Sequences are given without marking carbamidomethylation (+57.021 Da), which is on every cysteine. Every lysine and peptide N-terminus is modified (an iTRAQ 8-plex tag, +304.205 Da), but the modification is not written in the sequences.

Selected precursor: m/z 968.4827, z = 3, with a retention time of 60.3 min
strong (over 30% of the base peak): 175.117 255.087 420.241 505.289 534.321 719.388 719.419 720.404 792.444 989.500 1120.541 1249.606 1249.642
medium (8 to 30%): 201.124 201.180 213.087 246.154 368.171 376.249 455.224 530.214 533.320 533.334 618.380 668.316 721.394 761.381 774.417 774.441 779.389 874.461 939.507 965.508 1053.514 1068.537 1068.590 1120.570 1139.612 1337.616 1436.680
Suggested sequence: AELSSFEAESLSDLMDLSEVAEAR
Posterior probability: 90%
Close rivals: none
Error: +7.0 ppm
Matched intensity: 30%
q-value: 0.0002
Species: Arachis hypogaea
Order not shown by the fragments: A8-L14, S18-E22
Ions assigned:
y1: 175.117
y2: 246.154
y7: 761.381
y8: 874.461
y9: 989.500
y10: 1120.541
b1: 376.249
b2: 505.289
b3: 618.380
b5: 792.444
b6: 939.507
b7: 1068.537
b5-H2O: 774.441

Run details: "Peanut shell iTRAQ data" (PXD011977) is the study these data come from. The sample was obtained from Arachis hypogaea. The digesting enzyme was trypsin. MS used: TripleTOF 5600.